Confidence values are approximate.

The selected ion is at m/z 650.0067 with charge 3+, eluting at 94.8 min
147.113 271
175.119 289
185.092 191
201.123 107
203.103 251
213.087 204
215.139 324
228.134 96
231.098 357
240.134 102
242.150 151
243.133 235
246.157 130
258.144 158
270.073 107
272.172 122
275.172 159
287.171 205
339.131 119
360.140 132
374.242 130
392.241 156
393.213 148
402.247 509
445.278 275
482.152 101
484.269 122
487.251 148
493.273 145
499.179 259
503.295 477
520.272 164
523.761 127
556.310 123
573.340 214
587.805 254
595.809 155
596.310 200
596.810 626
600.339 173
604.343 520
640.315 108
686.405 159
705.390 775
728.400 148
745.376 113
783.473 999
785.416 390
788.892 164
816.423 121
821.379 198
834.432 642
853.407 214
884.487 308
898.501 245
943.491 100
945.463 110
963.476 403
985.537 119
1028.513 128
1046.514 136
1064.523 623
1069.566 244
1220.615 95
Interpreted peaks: [(175.119, "y1+"), (246.157, "y2+"), (402.247, "y4+"), (503.295, "y5+"), (604.343, "y6+"), (705.390, "y7+"), (834.432, "y8+"), (963.476, "y9+"), (1064.523, "y10+"), (1220.615, "y12+"), (287.171, "b2+"), (487.251, "b4+"), (600.339, "b5+"), (728.400, "b6+"), (785.416, "b7+"), (393.213, "b7++"), (884.487, "b8+"), (985.537, "b9+"), (493.273, "b9++"), (816.423, "y8-H2O+"), (945.463, "y9-H2O+"), (1046.514, "y10-H2O+"), (523.761, "y10-H2O++"), (484.269, "b9-H2O++"), (185.092, "int(TT-H2O)"), (201.123, "int(VT)"), (203.103, "int(TT)"), (213.087, "int(TE-H2O)"), (215.139, "int(EI-CO)"), (228.134, "int(GVA)"), (231.098, "int(TE)"), (240.134, "int(GVT-H2O)"), (242.150, "int(IQ)"), (243.133, "int(EI)"), (258.144, "int(GVT)"), (360.140, "int(TEE)")]
ID: TK(cam)AEIQGVTEETTTGVAR
Certainty: 0.45
Alternative assignments: (cam)-TKAEIQGVTEETTTGVAR (confidence 0.25); none of these (confidence 0.30)
Observed mass: 1946.998 Da

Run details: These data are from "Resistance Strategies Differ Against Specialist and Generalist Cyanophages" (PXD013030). Recorded for this sample: organism: Synechococcus; treatment: cyanophage infection. The proteins were cleaved with trypsin. These are HCD spectra acquired on Q Exactive.